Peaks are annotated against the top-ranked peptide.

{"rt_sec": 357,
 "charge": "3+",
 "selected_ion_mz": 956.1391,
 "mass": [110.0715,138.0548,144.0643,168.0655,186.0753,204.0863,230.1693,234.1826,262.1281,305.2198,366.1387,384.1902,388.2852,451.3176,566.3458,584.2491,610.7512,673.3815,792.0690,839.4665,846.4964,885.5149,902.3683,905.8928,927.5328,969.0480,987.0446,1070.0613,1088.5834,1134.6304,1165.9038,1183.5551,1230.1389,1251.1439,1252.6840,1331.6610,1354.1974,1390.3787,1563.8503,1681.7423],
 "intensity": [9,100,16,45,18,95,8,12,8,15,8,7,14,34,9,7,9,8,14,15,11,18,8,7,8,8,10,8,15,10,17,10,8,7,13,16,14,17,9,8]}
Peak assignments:
451.3176 → y(1)
566.3458 → y(2)
839.4665 → y(4)
1252.6840 → y(8)
1134.6304 → y(7)-NH3
673.3815 → b(4)-NH3
138.0548 → oxonium HexNAc fragment
144.0643 → oxonium HexNAc fragment
168.0655 → oxonium HexNAc-2H2O
186.0753 → oxonium HexNAc-H2O
204.0863 → oxonium HexNAc
366.1387 → oxonium HexHexNAc
885.5149 → Y0++
987.0446 → Y1++
1088.5834 → Y2++
1331.6610 → Y5++
Candidate: [+304.2071]-N[+1095.3966]VTAQIC[+57.0215]IDK[+304.2071] as its M+1 isotope
Chance of being right: 0.90
Modifications: a TMTpro tag on the N-terminus, an N-glycan of composition HexNAc3Hex3 on N1, carbamidomethylation on C7 and a TMTpro tag on K10; Molecular formula: C106[13C]14H203N19[15N]4O53S; Calculated mass: 2864.3968 Da; Explained intensity: 64%; Bonds covered: 4 of 9; Protein: Collagen alpha-1(VI) chain (COL6A1, P12109); Location: 804-813; Organism: Homo sapiens; Neutral mass: 2865.395 Da (M+1 peak); Residues whose order the peaks leave open: N1-V2, T3-I6, C7-I8

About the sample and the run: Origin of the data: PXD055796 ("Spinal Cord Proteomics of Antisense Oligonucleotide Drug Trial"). Origin (species): Homo sapiens. Experimental condition: run type: fraction series; material: spinal cord tissue; extract: high-pH reversed-phase peptide fraction; fraction: 87. Proteolytic enzyme: trypsin. The instrument in this experiment was Orbitrap Astral; ions were fragmented by HCD.